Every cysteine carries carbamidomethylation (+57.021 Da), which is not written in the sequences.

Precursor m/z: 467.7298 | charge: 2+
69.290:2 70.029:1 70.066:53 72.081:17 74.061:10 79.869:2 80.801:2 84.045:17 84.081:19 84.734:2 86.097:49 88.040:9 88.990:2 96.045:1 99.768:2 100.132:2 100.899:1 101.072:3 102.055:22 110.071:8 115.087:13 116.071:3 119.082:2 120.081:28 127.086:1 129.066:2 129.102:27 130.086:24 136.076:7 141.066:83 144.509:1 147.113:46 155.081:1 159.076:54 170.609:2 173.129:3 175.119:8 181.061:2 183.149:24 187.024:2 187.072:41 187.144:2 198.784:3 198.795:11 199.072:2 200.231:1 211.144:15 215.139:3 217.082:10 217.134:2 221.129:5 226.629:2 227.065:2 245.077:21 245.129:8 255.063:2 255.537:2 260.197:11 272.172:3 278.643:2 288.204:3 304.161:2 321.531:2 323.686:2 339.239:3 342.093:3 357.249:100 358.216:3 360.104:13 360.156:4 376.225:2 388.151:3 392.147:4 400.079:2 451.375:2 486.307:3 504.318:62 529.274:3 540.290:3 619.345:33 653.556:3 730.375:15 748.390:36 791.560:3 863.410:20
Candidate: ADEDFPIK
Confidence: high
Could also be: none found
Explained intensity: 75% | Cleavages seen: 7 of 7 | From protein: Endostatin domain-containing protein (A0A3Q0KKZ7) | Residues: 56-63 | Species: Schistosoma mansoni
Assignments:
70.066 P immonium
84.045 E-H2O immonium
84.081 K-NH3 immonium
86.097 L/I immonium
88.040 D immonium
102.055 E immonium
120.081 F immonium
129.102 y1-H2O
130.086 y1-NH3
147.113 y1
159.076 a2
183.149 PI-CO internal
187.072 b2
211.144 PI internal
217.082 DE-CO internal
217.134 FP-CO internal
227.065 DE-H2O internal
245.077 DE internal
245.129 FP internal
260.197 y2
339.239 y3-H2O
342.093 DED-H2O internal
357.249 y3
360.104 DED internal
360.156 DFP internal
392.147 EDF internal
486.307 y4-H2O
504.318 y4
619.345 y5
730.375 y6-H2O
748.390 y6
863.410 y7

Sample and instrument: The sample originates from Schistosoma mansoni. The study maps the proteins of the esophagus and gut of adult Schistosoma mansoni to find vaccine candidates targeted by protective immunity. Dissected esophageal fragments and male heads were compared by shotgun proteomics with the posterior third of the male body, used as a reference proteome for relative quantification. Experimental condition: material: esophageal fragment; time: adult, 45 days after mouse infection. Enzyme used for proteolysis: trypsin.